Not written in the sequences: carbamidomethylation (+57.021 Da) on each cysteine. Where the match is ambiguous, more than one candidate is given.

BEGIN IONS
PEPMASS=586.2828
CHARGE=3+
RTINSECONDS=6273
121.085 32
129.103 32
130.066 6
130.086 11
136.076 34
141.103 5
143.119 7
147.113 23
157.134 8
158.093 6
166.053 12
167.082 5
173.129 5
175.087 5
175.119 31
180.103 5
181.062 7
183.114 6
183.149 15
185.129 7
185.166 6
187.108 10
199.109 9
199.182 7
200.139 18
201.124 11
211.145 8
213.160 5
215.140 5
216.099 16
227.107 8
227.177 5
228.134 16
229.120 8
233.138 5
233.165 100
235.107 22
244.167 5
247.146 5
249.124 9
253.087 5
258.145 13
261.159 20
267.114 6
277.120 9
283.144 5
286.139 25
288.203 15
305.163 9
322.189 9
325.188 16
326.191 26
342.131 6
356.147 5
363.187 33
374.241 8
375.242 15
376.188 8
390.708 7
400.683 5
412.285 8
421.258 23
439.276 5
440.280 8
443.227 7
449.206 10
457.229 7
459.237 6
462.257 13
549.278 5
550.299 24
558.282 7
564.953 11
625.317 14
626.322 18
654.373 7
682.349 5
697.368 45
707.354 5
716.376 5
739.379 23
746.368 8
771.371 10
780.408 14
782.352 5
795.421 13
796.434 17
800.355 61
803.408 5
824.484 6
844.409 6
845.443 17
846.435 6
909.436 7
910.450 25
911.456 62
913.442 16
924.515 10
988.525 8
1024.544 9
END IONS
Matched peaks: 175.119 (y1); 322.189 (y2); 421.258 (y3); 550.299 (y4); 697.368 (y5); 844.409 (y6); 771.371 (y12^2+); 216.099 (b2); 459.237 (b4); 800.355 (b7); 400.683 (b7^2+); 913.442 (b8); 457.229 (b8^2+); 158.093 (y1-17); 305.163 (y2-17); 780.408 (y6-64); 739.379 (y12-64^2+); 782.352 (b7-18); 564.953 (precursor-64^3+); 342.131 (internal-PED); 376.188 (internal-FEV)
ID: SQSRPEDIM(+15.99)FEVFR, very high
Modified residues: oxidation on M9
Formula: C76H117N21O25S
Monoisotopic mass: 1755.8250 Da
Error: +0.9 ppm
Share of listed intensity explained: 25%
Organism: Caenorhabditis elegans
Neutral mass: 1755.827 Da

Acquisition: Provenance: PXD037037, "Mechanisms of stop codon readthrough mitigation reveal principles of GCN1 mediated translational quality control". Organisms in this study: Caenorhabditis elegans and Homo sapiens. The proteins were cleaved with trypsin. Instrument used: Q Exactive HF. Fragmentation used: HCD.